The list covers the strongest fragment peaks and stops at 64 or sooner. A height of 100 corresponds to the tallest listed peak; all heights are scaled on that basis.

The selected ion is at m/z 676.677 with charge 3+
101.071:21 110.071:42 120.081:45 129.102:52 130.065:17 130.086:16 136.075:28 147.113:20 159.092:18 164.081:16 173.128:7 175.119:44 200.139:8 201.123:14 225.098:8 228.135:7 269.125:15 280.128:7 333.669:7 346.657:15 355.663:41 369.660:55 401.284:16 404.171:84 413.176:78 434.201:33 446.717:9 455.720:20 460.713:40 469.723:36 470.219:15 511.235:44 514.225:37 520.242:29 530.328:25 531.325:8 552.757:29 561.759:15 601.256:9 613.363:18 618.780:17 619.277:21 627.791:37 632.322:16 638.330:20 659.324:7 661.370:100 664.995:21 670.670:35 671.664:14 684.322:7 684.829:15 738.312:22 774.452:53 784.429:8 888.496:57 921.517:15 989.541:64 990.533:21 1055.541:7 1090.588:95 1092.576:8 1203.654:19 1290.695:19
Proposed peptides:
#1 [Acetyl]-NNKDSHSLTTNIMEILR	99%
Mods: acetylation on the N-terminus | Calculated monoisotopic mass: 2027.0106 Da | Share of listed intensity explained: 64% | Protein: Fibrinogen alpha chain (FGA, P02671) | Protein's organism: Homo sapiens | Measured neutral mass: 2027.009 Da
Peak assignments:
101.071 21 ?
110.071 42 imm. H
120.081 45 ?
129.102 52 ?
130.065 17 ?
130.086 16 ?
136.075 28 ?
147.113 20 ?
159.092 18 ?
164.081 16 ?
173.128 7 SL-CO internal
175.119 44 y1+
200.139 8 NI-CO internal
201.123 14 SL internal
225.098 8 SH internal
228.135 7 NI internal
269.125 15 ?
280.128 7 ?
333.669 7 ?
346.657 15 ?
355.663 41 ?
369.660 55 b6++
401.284 16 y3+
404.171 84 b7-H2O++
413.176 78 b7++
434.201 33 ?
446.717 9 ?
455.720 20 ?
460.713 40 b8-H2O++
469.723 36 b8++
470.219 15 ?
511.235 44 b9-H2O++
514.225 37 b4+
520.242 29 b9++
530.328 25 y4+
531.325 8 ?
552.757 29 ?
561.759 15 b10-H2O++
601.256 9 b5+
613.363 18 ?
618.780 17 b11-H2O++
619.277 21 b11-NH3++
627.791 37 b11++
632.322 16 ?
638.330 20 ?
659.324 7 ?
661.370 100 y5+
664.995 21 ?
670.670 35 p-H2O+++
671.664 14 ?
684.322 7 b12++
684.829 15 ?
738.312 22 b6+
774.452 53 y6+
784.429 8 ?
888.496 57 y7+
921.517 15 ?
989.541 64 y8+
990.533 21 ?
1055.541 7 ?
1090.588 95 y9+
1092.576 8 ?
1203.654 19 ?
1290.695 19 y11+

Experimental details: Sample species: Homo sapiens. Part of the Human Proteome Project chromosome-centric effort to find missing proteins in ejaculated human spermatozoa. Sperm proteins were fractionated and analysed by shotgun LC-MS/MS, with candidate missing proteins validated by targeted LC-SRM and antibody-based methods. Experimental condition: material: ejaculated spermatozoa. Cleavage enzyme: trypsin. Dissociation method: HCD.